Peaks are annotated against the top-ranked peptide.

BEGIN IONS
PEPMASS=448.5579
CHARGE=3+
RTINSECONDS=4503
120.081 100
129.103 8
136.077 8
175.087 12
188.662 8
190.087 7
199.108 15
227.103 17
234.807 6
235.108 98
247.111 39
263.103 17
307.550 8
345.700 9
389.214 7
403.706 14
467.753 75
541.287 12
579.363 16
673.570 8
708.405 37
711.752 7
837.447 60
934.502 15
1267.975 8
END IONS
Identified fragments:
  579.363 y4
  708.405 y5 +E
  837.447 y6 +E
  934.502 y7 +P
  467.753 y7++
  541.287 y8++ +F
  263.103 b2 +DF
  129.103 y1-H2O
  345.700 y5-H2O++
  235.108 a2
  199.108 internal PE-CO
  227.103 internal PE
  120.081 imm. F
  136.077 imm. Y
Putative IDs:
#1 DFFPEEYRIK | high
Error: -2.9 ppm; Bond coverage: 5 of 9; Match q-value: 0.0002; Taxon: Trichoplusia ni; Observed mass: 1342.652 Da

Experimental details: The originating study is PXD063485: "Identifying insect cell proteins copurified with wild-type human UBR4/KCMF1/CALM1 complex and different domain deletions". Species sampled: Trichoplusia ni. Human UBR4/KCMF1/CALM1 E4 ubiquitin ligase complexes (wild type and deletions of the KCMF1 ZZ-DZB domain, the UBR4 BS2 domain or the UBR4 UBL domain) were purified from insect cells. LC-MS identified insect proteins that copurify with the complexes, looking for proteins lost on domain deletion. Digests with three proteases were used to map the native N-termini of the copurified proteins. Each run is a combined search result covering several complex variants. The sample: strain: High Five cells; material: purified recombinant human UBR4/KCMF1/CALM1 complex with copurified insect proteins; extract: HisTrap affinity and size-exclusion purification. Digestion was done with Asp-N. MS instrument: Orbitrap Exploris 480 | fragmentation: HCD.